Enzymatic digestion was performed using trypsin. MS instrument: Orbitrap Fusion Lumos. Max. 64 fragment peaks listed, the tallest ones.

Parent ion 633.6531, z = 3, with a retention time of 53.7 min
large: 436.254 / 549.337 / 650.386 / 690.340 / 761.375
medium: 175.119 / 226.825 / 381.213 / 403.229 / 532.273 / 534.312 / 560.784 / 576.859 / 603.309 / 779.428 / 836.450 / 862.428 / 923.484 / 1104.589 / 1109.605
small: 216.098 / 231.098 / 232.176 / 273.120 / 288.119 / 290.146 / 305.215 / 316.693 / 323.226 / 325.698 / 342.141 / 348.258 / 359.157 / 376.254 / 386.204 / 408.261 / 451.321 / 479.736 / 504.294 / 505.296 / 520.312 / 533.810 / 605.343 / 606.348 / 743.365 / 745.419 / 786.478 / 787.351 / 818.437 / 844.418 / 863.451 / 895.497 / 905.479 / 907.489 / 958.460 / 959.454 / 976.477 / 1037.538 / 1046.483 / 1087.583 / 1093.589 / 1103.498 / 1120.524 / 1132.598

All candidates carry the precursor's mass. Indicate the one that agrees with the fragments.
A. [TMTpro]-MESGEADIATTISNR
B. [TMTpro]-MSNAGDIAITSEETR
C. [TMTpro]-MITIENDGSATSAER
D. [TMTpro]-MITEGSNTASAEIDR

Answer: D

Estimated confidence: 0.99
Annotated peaks:
y1: 175.12
y2: 290.15
y3: 403.23
y4: 532.27
y5: 603.31
y6: 690.34
y7: 761.38
y8: 862.43
y9: 976.48
y11: 1120.52
b1: 436.25
b2: 549.34
b3: 650.39
b4: 779.43
b5: 836.45
b6: 923.48
y2-NH3: 273.12
y3-NH3: 386.20
y7-H2O: 743.37
y8-H2O: 844.42
y9-H2O: 958.46
y9-H2O++: 479.74
y10-NH3: 1046.48
y11-NH3: 1103.50
b5-H2O: 818.44
b6-H2O: 905.48
a1: 408.26
internal NT: 216.10
internal TE: 231.10
internal TEG: 288.12
internal ASAE: 359.16
intact tag: 305.22